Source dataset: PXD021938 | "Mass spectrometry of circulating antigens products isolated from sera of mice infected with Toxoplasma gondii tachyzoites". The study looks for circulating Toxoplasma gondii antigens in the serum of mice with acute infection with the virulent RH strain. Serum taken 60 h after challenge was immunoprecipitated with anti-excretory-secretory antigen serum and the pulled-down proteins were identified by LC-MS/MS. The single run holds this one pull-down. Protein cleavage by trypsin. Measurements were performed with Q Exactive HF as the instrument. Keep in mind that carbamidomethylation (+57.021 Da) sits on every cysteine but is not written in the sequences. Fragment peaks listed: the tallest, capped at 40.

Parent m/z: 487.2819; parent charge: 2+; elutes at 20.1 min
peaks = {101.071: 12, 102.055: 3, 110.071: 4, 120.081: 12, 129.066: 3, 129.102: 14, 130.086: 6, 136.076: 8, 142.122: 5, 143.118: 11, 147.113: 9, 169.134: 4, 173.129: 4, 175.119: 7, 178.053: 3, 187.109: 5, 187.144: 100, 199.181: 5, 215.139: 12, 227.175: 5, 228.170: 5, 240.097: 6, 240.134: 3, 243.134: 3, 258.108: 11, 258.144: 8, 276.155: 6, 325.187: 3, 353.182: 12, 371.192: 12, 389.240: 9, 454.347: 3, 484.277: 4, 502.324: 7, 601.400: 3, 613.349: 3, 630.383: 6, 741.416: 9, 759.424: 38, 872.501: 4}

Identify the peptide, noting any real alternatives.
1. TLQEILEK, near certain

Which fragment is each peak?
Q immonium 101.07; E immonium 102.06; y1-H2O 129.10; y1-NH3 130.09; y1 147.11; a2 187.14; int(IL-CO) 199.18; b2 215.14; int(IL) 227.18; int(QE-H2O) 240.10; int(EI) 243.13; int(QE) 258.11; y2-H2O 258.14; y2 276.16; b3-H2O 325.19; int(LQE-H2O) 353.18; int(LQE) 371.19; y3 389.24; int(LQEI) 484.28; y4 502.32; y5-H2O 613.35; y6-H2O 741.42; y6 759.42; y7 872.50

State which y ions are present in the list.
y1, y2, y3, y4, y6 and y7.